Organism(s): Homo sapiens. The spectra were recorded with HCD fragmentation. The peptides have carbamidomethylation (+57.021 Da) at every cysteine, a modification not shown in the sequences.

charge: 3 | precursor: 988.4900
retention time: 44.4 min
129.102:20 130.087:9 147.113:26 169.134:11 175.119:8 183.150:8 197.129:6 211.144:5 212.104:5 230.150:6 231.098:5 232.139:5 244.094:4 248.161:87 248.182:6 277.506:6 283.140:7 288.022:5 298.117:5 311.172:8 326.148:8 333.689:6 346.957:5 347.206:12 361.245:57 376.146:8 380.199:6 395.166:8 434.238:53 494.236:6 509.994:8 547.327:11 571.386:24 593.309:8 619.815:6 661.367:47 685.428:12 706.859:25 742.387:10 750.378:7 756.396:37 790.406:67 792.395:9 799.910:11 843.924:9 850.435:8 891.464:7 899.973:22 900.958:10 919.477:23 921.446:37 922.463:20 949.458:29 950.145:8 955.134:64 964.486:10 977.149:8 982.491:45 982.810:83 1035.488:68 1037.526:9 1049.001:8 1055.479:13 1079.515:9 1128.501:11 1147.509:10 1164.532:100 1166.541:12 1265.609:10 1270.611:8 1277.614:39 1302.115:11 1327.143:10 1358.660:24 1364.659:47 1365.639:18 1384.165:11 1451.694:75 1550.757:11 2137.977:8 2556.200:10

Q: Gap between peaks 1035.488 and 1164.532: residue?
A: For a gap of 129.044, the match is glutamate (E), with residue mass 129.043.

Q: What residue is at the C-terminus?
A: That is arginine (R).

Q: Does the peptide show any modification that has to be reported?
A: No reportable modification.

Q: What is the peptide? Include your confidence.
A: IRLACSKVPNNCVSSIENMENISTAR, high, 99%

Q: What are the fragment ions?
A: 169.134 (VP-CO internal); 175.119 (y1); 197.129 (VP internal); 212.104 (PN internal); 244.094 (EN internal); 311.172 (VPN internal); 326.148 (PNN internal); 347.206 (y3); 434.238 (y4); 547.327 (y5); 661.367 (y6); 790.406 (y7); 843.924 (b15^2+); 891.464 (b16-H2O^2+); 921.446 (y8); 982.491 (parent-H2O^3+); 982.810 (parent-NH3^3+); 1035.488 (y9); 1147.509 (y10-NH3); 1164.532 (y10); 1166.541 (y21-H2O^2+); 1265.609 (b22^2+); 1277.614 (y11); 1364.659 (y12); 1451.694 (y13); 1550.757 (y14)

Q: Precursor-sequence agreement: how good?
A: Error in ppm: +2.0 (calculated m/z 988.4880).